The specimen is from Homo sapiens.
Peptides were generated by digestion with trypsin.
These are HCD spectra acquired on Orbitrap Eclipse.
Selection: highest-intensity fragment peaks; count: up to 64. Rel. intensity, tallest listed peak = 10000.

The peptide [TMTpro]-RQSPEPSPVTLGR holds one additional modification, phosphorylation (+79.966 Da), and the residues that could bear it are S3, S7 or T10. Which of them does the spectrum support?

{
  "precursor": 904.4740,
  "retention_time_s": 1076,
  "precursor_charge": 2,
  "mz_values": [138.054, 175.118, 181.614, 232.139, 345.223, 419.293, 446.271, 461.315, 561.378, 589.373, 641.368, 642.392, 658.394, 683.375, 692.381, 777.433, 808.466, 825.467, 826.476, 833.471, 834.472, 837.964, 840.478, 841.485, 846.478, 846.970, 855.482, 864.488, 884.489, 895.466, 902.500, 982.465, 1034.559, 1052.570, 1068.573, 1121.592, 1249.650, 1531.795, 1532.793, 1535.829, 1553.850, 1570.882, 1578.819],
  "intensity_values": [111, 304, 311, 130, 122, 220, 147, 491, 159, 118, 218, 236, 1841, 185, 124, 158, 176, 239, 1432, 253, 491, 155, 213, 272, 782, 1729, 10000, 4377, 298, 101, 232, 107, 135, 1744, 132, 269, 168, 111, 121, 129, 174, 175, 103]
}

site: S3 | peptide: [TMTpro]-RQS[Phospho]PEPSPVTLGR. The ion evidence from y8 at 826.476, b5 at 982.465 and y10 at 1052.570 matches a modified S3 and not a modification on S7. The fragment evidence, y6 at 642.392, y8 at 826.476 and y10 at 1052.570, agrees with S3 but not with T10.

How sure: secure
Identified fragments:
175.118: y1
232.139: y2
345.223: y3
446.271: y4
461.315: b1
561.378: a2
589.373: b2
642.392: y6
658.394: b3-H3PO4
683.375: b10-H3PO4^2
808.466: y8-H2O
826.476: y8
855.482: prec-H3PO4^2
884.489: b5-H3PO4
895.466: prec-H2O^2
982.465: b5
1034.559: y10-H2O
1052.570: y10
1068.573: b7-H3PO4
1121.592: y11-H3PO4
1249.650: y12-H3PO4